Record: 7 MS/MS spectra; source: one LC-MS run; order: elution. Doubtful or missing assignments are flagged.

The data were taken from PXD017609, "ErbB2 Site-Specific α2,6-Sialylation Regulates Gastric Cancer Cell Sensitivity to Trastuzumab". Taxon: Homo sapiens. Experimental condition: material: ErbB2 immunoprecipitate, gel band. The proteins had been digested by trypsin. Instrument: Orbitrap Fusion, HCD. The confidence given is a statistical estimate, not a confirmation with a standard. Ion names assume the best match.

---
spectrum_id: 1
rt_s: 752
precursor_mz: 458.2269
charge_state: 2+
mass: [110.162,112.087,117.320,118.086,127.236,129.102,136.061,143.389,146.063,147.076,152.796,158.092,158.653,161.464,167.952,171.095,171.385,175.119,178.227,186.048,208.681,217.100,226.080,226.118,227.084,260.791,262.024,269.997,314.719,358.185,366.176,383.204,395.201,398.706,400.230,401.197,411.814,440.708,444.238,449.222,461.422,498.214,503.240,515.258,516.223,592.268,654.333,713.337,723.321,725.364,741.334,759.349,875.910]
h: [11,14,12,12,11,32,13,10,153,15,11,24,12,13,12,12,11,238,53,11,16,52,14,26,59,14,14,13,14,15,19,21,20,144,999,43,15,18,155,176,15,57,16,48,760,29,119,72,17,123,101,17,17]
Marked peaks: y3 = 400.230, b4 = 516.223, y1 = 175.119, precursor-18(2+) = 449.222, a1 = 146.063, y6-17 = 725.364, y5-17 = 654.333, b6 = 741.334, a6 = 713.337, b2-18 = 227.084, b4-18 = 498.214, a2 = 217.100, y4 = 515.258, b3 = 401.197, int PQ = 226.118, y1-17 = 158.092, y3-17 = 383.204, b6-18 = 723.321, imm. R-17 = 112.087
Shortlist:
- [Delta:H(2)C(2)]-M[Oxidation]ARDPQR (prob. 90%)
Theoretical neutral mass: 914.4392 Da | Explained intensity: 79% | Backbone bonds with an ion: 3 of 6 | Residues whose order the peaks leave open: M1-R3, P5-Q6

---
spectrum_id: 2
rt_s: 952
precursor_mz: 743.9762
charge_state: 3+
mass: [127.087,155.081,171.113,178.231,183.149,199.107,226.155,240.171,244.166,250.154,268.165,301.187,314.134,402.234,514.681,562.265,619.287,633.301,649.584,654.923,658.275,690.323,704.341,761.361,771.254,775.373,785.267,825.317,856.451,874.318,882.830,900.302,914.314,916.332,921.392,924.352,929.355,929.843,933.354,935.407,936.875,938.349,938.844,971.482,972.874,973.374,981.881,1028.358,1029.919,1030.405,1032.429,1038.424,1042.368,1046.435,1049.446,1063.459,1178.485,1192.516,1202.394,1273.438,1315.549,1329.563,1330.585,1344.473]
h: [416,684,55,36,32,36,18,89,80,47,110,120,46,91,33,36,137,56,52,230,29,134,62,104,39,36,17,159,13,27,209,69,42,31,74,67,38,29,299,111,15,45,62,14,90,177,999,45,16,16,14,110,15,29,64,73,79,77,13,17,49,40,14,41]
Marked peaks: y17(2+) = 981.881, b2 = 155.081, a2 = 127.087, y16(2+) = 933.354, y17(3+) = 654.923, y15(2+) = 882.830, y17-17(2+) = 973.374, y14(2+) = 825.317, y6 = 619.287, y7 = 690.323, y3 = 301.187, b3 = 268.165, y18(2+) = 1038.424, y8 = 761.361, y4 = 402.234, y17-18(2+) = 972.874, a3 = 240.171, y2 = 244.166, y11 = 1178.485, y9 = 921.392, y16-18(2+) = 924.352, y10 = 1049.446, int PT-28 = 171.113, y12 = 1315.549, b3-18 = 250.154, int PTD = 314.134, y5 = 562.265, int PT = 199.107, y12(2+) = 658.275, y15-17(2+) = 874.318, y2-18 = 226.155, int PTDC[Propionamide]C[Carbamidomethyl]H = 785.267, y10-17 = 1032.429
Shortlist:
- GPLPTDC[Propionamide]C[Carbamidomethyl]HEQC[Carbamidomethyl]AAGC[Carbamidomethyl]TGPK (prob. 90%)
Theoretical neutral mass: 2228.9071 Da | Explained intensity: 80% | Backbone bonds with an ion: 16 of 19 | Protein: Receptor tyrosine-protein kinase erbB-2 (ERBB2, P04626) | Taxon: Homo sapiens | Residues whose order the peaks leave open: G1-P2, C7-C8, P19-K20

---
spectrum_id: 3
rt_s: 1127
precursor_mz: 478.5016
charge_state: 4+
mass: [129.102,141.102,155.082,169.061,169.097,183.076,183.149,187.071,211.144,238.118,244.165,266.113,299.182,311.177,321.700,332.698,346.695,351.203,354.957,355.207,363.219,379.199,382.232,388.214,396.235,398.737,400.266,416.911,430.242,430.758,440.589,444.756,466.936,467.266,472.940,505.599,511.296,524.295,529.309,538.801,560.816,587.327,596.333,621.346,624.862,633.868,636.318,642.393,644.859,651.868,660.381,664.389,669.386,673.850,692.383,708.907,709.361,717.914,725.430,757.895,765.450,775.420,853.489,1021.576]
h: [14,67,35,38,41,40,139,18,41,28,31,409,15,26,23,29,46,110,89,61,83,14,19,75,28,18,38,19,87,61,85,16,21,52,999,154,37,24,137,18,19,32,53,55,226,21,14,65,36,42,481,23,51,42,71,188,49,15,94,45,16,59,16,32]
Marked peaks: y13-98(2+) = 660.381, b3-18 = 266.113, y12-98(2+) = 624.862, y14-98(2+) = 708.907, y14(3+) = 505.599, int PL-28 = 183.149, y4 = 529.309, y6-98 = 725.430, y6-98(2+) = 363.219, int PA-28 = 141.102, y5 = 642.393, y14(2+) = 757.895, y12(2+) = 673.850, int PA = 169.097, int PL = 211.144, y3 = 400.266, b2-18 = 169.061, y4-18 = 511.296, int GP = 155.082, y10-98 = 1021.576, y2 = 244.165, int PAAR = 396.235, y5(2+) = 321.700, y7-98(2+) = 398.737, b2 = 187.071, y15-98(2+) = 765.450, y8-98 = 853.489, int AAR = 299.182, y1-18 = 129.102, b4-18 = 379.199
Shortlist:
- EGPLPAARPAGAT[Phospho]LERPK (prob. 99%)
Theoretical neutral mass: 1909.9775 Da | Explained intensity: 51% | Backbone bonds with an ion: 7 of 17 | Protein: Receptor tyrosine-protein kinase erbB-2 (ERBB2, P04626) | Taxon: Homo sapiens | Residues whose order the peaks leave open: E1-G2, P3-L4, P5-A6, A7-T13, P17-K18

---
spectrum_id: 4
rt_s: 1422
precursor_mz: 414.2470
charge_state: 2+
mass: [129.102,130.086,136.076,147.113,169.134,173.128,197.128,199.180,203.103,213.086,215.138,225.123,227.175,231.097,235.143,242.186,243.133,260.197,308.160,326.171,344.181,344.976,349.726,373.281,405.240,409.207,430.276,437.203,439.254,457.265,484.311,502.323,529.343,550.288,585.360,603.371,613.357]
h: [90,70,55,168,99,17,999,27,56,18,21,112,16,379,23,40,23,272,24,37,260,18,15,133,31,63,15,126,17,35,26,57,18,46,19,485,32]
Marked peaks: b2 = 197.128, y1 = 147.113, a2 = 169.134, y1-18 = 129.102, y1-17 = 130.086, y4 = 502.323, b3 = 326.171, y5-18 = 613.357, precursor-18(2+) = 405.240, y4-18 = 484.311, b3-18 = 308.160, b4 = 439.254
Shortlist:
- [Delta:H(2)C(2)]-VAELLEK (prob. 50%)
- [Delta:H(2)C(2)]-VAELELK (prob. 35%)
The order of two neighbouring residues is in doubt.

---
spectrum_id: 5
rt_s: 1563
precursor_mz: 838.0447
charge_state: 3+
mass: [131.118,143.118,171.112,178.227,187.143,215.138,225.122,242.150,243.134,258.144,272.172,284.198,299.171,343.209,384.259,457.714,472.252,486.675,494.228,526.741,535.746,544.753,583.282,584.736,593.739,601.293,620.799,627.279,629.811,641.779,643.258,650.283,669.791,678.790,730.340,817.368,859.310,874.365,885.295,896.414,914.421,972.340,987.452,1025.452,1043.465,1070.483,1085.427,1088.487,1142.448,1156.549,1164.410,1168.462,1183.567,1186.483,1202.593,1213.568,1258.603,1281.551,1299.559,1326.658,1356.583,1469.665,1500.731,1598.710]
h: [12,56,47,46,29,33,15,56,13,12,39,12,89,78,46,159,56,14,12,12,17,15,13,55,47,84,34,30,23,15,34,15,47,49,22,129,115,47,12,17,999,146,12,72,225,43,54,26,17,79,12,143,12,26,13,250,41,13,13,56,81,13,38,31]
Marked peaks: y8 = 914.421, y11 = 1213.568, y9 = 1043.465, y8(2+) = 457.714, b10 = 972.340, b12-18 = 1168.462, y7 = 817.368, y5 = 601.293, b14 = 1356.583, y10 = 1156.549, y3 = 343.209, y9-18 = 1025.452, y4 = 472.252, y12 = 1326.658, int LG-28 = 143.118, b12-18(2+) = 584.736, b11 = 1085.427, b14(2+) = 678.790, b14-18(2+) = 669.791, b12(2+) = 593.739, int LG = 171.112, b10-98 = 874.365, b14-98 = 1258.603, y2 = 272.172, b16-98 = 1500.731, int PSEEEA = 643.258, int LT = 215.138, b16 = 1598.710, int LT-28 = 187.143, b12-98 = 1088.487, b12 = 1186.483, b14-98(2+) = 629.811, y6 = 730.340, y8-18 = 896.414, b13(2+) = 650.283, int LE-18 = 225.122, b12-98(2+) = 544.753, b10(2+) = 486.675, b15 = 1469.665, b13-18 = 1281.551, int LE = 243.134, b13 = 1299.559, y5-18 = 583.282, b11-98 = 987.452, b11-98(2+) = 494.228, int LGL = 284.198
Shortlist:
- SS[Phospho]STRSGGGDLTLGLEPSEEEAPR (prob. 30%)
- SSSTRS[Phospho]GGGDLTLGLEPSEEEAPR (prob. 25%)
- SSS[Phospho]TRSGGGDLTLGLEPSEEEAPR (prob. 25%)
- SSST[Phospho]RSGGGDLTLGLEPSEEEAPR (prob. 10%)
The site of the modification is ambiguous.
Protein: Receptor tyrosine-protein kinase erbB-2 (ERBB2, P04626) | Taxon: Homo sapiens

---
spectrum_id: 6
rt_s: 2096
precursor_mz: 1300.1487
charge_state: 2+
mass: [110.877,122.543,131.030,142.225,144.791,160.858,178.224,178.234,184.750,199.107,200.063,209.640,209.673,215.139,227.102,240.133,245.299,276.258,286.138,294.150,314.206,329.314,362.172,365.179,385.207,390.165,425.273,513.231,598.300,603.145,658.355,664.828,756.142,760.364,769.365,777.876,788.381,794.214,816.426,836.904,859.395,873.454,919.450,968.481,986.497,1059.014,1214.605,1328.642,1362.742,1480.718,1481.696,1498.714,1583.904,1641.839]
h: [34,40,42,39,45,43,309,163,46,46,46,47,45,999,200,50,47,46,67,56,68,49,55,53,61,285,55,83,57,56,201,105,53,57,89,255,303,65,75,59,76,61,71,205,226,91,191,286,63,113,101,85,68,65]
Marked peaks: y2 = 215.139, int PEY = 390.165, b10 = 986.497, b10-18 = 968.481, int PPSTFK = 658.355, b15-18 = 1480.718, b15-17 = 1481.696, b15 = 1498.714, int PTAEN = 513.231, y3 = 314.206, int PST = 286.138, int GLDV = 385.207, b4 = 365.179, a3 = 240.133
Shortlist:
- [Acetyl]-GAPPSTFKGTPTAENPEYLGLDVPV (prob. 40%)

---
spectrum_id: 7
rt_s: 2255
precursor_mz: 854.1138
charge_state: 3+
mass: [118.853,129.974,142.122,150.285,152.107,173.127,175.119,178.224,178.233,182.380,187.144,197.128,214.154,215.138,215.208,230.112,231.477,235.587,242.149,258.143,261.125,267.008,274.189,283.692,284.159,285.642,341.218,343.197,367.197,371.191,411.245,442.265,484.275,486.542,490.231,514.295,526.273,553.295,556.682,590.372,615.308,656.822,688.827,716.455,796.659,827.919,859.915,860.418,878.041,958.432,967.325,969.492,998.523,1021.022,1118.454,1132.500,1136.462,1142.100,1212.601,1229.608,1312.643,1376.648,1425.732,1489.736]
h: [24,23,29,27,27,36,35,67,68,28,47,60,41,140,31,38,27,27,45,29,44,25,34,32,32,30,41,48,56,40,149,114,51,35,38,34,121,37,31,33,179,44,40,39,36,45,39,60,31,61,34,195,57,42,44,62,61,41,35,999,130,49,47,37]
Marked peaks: y10 = 1229.608, y8 = 969.492, y10(2+) = 615.308, y3 = 411.245, b2 = 215.138, y11-64 = 1312.643, y4 = 526.273, int TVQL = 442.265, b2-18 = 197.128, y14(2+)+i = 860.418, b5-18 = 484.275, y11 = 1376.648, int TQL = 343.197, a2 = 187.144, y12-64 = 1425.732, y14-64(2+) = 827.919, int QL = 242.149, int LM[Oxidation] = 261.125, y11-64(2+) = 656.822, y17-18(2+) = 1021.022, int VQL = 341.218, int QL-28 = 214.154, y11(2+) = 688.827, y14(2+) = 859.915, int TQ = 230.112, int TQLM[Oxidation] = 490.231, y12 = 1489.736, y1 = 175.119, y2 = 274.189, b3-18 = 284.159
Shortlist:
- LTSTVQLVTQLM[Oxidation]PYGC[Carbamidomethyl]LLDHVR (prob. 90%)
Theoretical neutral mass: 2559.3189 Da | Explained intensity: 70% | Backbone bonds with an ion: 10 of 21 | Protein: Receptor tyrosine-protein kinase erbB-2 (ERBB2, P04626) | Taxon: Homo sapiens | Residues whose order the peaks leave open: L1-T2, S3-V8, T9-Q10, P13-Y14, G15-L18